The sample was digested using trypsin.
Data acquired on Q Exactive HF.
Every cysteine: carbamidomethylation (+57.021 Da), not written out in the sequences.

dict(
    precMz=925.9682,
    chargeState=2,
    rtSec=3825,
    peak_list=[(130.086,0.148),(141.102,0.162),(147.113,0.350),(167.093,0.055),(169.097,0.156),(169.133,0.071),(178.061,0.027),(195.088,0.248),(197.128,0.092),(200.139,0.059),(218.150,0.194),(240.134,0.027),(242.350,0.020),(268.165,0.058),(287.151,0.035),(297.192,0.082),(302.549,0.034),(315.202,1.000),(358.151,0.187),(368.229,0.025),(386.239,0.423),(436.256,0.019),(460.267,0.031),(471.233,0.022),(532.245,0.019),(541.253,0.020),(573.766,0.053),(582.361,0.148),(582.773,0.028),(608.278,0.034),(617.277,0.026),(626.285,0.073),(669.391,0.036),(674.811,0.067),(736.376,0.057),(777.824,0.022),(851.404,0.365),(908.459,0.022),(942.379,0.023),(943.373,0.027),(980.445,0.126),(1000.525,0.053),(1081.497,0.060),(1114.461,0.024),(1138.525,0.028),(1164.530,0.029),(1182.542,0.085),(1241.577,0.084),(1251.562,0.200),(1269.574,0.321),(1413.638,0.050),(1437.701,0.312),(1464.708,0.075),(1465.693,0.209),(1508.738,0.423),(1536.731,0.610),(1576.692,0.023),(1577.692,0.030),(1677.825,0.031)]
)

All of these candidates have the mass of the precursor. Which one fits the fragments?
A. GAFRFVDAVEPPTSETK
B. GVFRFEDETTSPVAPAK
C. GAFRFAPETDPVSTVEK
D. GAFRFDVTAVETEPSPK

It's B: GVFRFEDETTSPVAPAK.

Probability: 99%
Assignments:
mz,ion
130.086,y1-NH3
141.102,int AP-CO
147.113,y1
169.097,int AP
169.133,int PV-CO
197.128,int PV
200.139,y2-H2O
218.150,y2
240.134,int APA
268.165,int PVA
297.192,y3-H2O
315.202,y3
368.229,y4-H2O
386.239,y4
436.256,int PVAPA
460.267,b4
532.245,b9-H2O^2+
541.253,b9^2+
582.361,y6
582.773,b10-H2O^2+
626.285,b11-H2O^2+
669.391,y7
674.811,b12-H2O^2+
736.376,b6
851.404,b7
980.445,b8
1000.525,y10
1081.497,b9
1164.530,b10-H2O
1182.542,b10
1241.577,a11
1251.562,b11-H2O
1269.574,b11
1437.701,a13
1465.693,b13
1508.738,a14
1536.731,b14
1677.825,y15-NH3